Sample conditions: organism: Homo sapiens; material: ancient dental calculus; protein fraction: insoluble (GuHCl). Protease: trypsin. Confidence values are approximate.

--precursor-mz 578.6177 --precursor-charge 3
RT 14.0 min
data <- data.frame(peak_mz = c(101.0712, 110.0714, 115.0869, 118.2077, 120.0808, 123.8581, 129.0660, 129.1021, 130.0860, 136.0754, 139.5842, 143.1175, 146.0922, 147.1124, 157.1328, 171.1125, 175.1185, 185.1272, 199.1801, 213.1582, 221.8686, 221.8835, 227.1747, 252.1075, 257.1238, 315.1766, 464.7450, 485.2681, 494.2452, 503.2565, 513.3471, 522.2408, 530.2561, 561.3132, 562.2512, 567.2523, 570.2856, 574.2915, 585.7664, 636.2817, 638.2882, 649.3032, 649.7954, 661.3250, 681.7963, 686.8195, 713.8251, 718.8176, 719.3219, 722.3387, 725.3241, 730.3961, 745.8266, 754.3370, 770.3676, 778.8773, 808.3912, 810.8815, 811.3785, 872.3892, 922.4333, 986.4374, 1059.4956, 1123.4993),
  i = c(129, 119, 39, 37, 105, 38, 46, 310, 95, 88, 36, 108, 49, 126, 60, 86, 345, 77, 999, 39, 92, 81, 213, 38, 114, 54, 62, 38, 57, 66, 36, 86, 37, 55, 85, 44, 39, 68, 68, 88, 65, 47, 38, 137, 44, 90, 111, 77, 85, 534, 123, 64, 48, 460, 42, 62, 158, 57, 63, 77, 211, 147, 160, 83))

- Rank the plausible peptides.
  IIAGQQHNFSASTGM(+15.99)R
Match confidence: 99%

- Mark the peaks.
  a2 199.1801
y14-64^2 722.3387
y14^2 754.3370
y1 175.1185
b2 227.1747
y9-64 922.4333
y10-64 1059.4956
y8-64 808.3912
y9 986.4374
y7-64 661.3250
imm Q 101.0712
y7 725.3241
imm H 110.0714
internal-QQ 257.1238
imm F 120.0808
y13-64^2 686.8195
y13^2 M+1 719.3219
y10^2 562.2512
y10 1123.4993
y8 872.3892
y13^2 718.8176
internal-IA 185.1272
y6-64 574.2915
y5-64 503.2565
y6 638.2882
b7-18 730.3961
y15^2 M+1 811.3785
y15-64^2 778.8773
internal-IA-28 157.1328
y15^2 810.8815
y3-64 315.1766
y14-17^2 745.8266
internal-AG 129.0660
y12-17^2 681.7963
y5 567.2523
internal-HN 252.1075

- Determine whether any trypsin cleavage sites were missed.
  No.

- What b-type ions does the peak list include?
  b2.